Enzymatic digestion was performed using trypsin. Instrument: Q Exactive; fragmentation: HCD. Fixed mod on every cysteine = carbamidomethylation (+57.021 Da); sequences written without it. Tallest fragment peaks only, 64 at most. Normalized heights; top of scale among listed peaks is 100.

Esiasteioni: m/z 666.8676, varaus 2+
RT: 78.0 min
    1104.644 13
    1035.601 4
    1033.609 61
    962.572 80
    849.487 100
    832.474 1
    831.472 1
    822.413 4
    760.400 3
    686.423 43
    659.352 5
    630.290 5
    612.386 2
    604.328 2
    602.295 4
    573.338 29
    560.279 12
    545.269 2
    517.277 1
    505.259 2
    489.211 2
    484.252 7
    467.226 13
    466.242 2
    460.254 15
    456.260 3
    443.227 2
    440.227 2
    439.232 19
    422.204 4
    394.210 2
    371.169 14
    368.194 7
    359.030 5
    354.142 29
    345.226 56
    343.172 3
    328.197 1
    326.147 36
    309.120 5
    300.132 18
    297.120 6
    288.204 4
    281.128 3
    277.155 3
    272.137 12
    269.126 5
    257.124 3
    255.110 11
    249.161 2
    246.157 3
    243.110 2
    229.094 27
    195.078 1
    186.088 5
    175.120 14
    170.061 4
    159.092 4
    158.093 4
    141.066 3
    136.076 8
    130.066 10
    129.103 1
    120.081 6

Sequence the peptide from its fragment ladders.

In neutral form, the 2+ precursor at m/z 666.8676 has a mass of 1331.721 Da.

y series read C-terminus first; origin at water plus a proton (19.018):
y1 175.120: +156.102 = R
y2 288.204: +113.084 = L/I
y3 345.226: +57.022 = G
y4 460.254: +115.028 = D
y5 573.338: +113.084 = L/I
y6 686.423: +113.085 = L/I
y7 849.487: +163.064 = Y
y8 962.572: +113.085 = L/I
y9 1033.609: +71.037 = A
y10 1104.644: +71.035 = A
MH+ - last y ion: 228.08 = possibly M + P, or N + N (order not shown)

b series, reading in from the N-terminus, initial value a proton (1.007):
b 229.094: +228.087 = possibly M + P, or N + N (order not shown)
b 300.132: +71.038 = A
b 371.169: +71.037 = A
b 484.252: +113.083 = L/I
b 760.400: +276.148 = possibly L/I + Y (order not shown)

These singly charged ions give only part of the sequence: {228.087}AALYLLDGLR. I and L are not distinguished.

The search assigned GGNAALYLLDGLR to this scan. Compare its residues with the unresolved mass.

- GGN: calculated 228.086, observed 228.087
The peptide's calculated mass is 1331.720 Da.

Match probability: 99%
Explained peaks: imm(Y) 136.076; y1-NH3 158.093; y1 175.120; internal-NA 186.088; b3 229.094; internal-GNA 243.110; internal-LY-CO 249.161; internal-NAA 257.124; a4 272.137; internal-LY 277.155; y2 288.204; b4 300.132; y3-NH3 328.197; a5 343.172; y3 345.226; b5-NH3 354.142; b5 371.169; y4-NH3 443.227; a6 456.260; y4 460.254; b6-H2O 466.242; b6-NH3 467.226; b6 484.252; y5 573.338; b7-NH3 630.290; y6 686.423; b8 760.400; y7-H2O 831.472; y7-H2O 13C 832.474; y7 849.487; y8 962.572; y9 1033.609; y10 1104.644